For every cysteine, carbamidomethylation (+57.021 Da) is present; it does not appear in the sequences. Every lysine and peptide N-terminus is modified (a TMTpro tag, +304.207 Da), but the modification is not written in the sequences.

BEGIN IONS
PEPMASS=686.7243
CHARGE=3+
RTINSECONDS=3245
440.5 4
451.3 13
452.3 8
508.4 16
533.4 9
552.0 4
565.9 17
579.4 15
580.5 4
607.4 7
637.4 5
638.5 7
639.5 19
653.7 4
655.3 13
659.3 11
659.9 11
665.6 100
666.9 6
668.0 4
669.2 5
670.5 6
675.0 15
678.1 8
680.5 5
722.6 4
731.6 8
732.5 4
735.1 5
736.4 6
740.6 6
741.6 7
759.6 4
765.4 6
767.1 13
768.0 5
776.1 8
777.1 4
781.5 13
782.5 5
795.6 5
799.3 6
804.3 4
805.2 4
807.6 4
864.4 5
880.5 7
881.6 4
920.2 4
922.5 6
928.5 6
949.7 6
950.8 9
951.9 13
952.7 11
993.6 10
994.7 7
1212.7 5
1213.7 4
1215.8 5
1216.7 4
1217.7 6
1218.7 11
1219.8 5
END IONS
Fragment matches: [(451.3, "y1"), (508.4, "y2"), (533.4, "y7^2+"), (565.9, "b7^2+"), (579.4, "y3"), (580.5, "y3 isotope"), (639.5, "b8^2+"), (680.5, "y4"), (731.6, "y11^2+ or b10-H2O^2+"), (740.6, "b10^2+"), (767.1, "b11-H2O^2+"), (776.1, "b11^2+"), (781.5, "y5"), (782.5, "y5 isotope"), (880.5, "b5"), (881.6, "b5 isotope"), (928.5, "y6"), (993.6, "b6"), (994.7, "b6 isotope")]
Leading candidate: EYVIALHM[+15.9949]TTAGK
Reliability: very strong
Modifications: oxidation on M8
Chemical formula: C80[13C]14H154N18[15N]4O26S
Theoretical neutral mass: 2057.1476 Da
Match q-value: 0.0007
Species: Homo sapiens
Order not shown by the fragments: E1-A5

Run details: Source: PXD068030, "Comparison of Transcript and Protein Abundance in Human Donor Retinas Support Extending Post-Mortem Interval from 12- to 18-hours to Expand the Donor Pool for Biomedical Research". Material from Homo sapiens was analysed. Conditions of this sample: material: retina (macular punch inferior to fovea); mixed in multiplex: post-mortem interval 12 h and 18 h, 7 donors; fraction: high pH fraction 28% acetonitrile. Protease used: trypsin. Data were collected with CID fragmentation on Orbitrap Eclipse. Fragment m/z values are accurate only to about 0.5.